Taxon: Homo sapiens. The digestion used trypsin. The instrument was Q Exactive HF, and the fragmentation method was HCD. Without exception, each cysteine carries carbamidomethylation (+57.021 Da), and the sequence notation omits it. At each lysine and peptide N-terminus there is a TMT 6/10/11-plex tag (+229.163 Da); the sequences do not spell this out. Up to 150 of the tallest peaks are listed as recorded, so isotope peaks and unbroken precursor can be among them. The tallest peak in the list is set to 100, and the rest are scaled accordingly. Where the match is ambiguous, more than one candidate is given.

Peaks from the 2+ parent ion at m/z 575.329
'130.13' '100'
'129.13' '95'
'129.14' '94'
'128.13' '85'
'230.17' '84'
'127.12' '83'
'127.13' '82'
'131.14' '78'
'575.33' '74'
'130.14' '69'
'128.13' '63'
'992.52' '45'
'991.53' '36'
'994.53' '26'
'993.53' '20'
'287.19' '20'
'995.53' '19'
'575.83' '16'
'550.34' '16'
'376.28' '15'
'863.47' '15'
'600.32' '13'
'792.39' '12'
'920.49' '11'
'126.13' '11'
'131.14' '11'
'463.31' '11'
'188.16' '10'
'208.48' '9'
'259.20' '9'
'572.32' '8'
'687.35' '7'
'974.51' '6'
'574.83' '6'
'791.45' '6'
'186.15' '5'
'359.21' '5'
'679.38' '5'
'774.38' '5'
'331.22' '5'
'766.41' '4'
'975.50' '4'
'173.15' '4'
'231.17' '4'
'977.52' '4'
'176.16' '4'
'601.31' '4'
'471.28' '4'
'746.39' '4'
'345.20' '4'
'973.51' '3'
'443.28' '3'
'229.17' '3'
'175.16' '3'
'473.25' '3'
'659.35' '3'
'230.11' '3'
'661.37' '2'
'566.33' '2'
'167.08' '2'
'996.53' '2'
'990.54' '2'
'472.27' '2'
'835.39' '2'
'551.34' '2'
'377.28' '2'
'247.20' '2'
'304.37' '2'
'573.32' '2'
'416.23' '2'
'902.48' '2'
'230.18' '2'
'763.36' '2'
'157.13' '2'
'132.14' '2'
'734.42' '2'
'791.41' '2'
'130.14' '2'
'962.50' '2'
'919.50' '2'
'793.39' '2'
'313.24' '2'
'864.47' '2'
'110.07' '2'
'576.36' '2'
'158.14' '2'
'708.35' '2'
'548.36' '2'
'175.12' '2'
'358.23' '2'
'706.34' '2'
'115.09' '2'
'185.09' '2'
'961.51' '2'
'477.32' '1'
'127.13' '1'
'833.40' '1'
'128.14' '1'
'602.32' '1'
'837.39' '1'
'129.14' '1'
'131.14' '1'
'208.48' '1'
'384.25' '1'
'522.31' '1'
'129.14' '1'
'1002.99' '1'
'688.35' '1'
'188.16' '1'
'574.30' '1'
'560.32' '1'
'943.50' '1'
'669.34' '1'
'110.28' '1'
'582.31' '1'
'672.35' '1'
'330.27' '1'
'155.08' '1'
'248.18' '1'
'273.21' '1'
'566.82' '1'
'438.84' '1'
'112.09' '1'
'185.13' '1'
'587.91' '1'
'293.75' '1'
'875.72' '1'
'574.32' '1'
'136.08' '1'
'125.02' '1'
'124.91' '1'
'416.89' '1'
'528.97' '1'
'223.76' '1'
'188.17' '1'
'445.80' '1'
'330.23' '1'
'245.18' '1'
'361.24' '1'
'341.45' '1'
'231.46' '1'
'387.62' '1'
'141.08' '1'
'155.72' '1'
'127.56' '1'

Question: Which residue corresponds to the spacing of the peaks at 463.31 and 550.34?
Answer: The gap comes to 87.03. The residue that fits is serine (S), residue mass 87.03.

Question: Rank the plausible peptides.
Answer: GPSESSK
Confidence in the match: 99%

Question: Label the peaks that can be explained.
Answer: reporter ion (126.13) | reporter ion (127.12) | reporter ion (127.13) | reporter ion (127.13) | reporter ion (128.13) | reporter ion (128.13) | reporter ion (128.14) | reporter ion (129.13) | reporter ion (129.14) | reporter ion (129.14) | reporter ion (129.14) | reporter ion (130.13) | reporter ion (130.14) | reporter ion (130.14) | reporter ion (131.14) | reporter ion (131.14) | reporter ion (131.14) | reporter ion iso1 (132.14) | whole tag (230.17) | whole tag iso1 (231.17) | a_1 (259.20) | b_1 (287.19) | y_1 (376.28) | y_1 iso1 (377.28) | b_2 (384.25) | a_3 (443.28) | y_2 (463.31) | b_3 (471.28) | y_3 (550.34) | y_3 iso1 (551.34) | prec-H2O²⁺ (566.33) | prec-H2O²⁺ iso1 (566.82) | a_4 (572.32) | prec²⁺ (575.33) | prec²⁺ iso1 (575.83) | b_4-H2O (582.31) | b_4 (600.32) | a_5 (659.35) | y_4-H2O (661.37) | b_5-H2O (669.34) | y_4 (679.38) | b_5 (687.35) | b_5 iso1 (688.35) | a_6 (746.39) | y_5 (766.41) | b_6 (774.38) | y_6 (863.47) | y_6 iso1 (864.47)
Probably mixed in: GANEATK [z=2] - b_2 (358.23) | b_3 (472.27) | y_2 (477.32) | y_3 (548.36) | b_4 (601.31) | b_5 (672.35) | y_5 (791.45)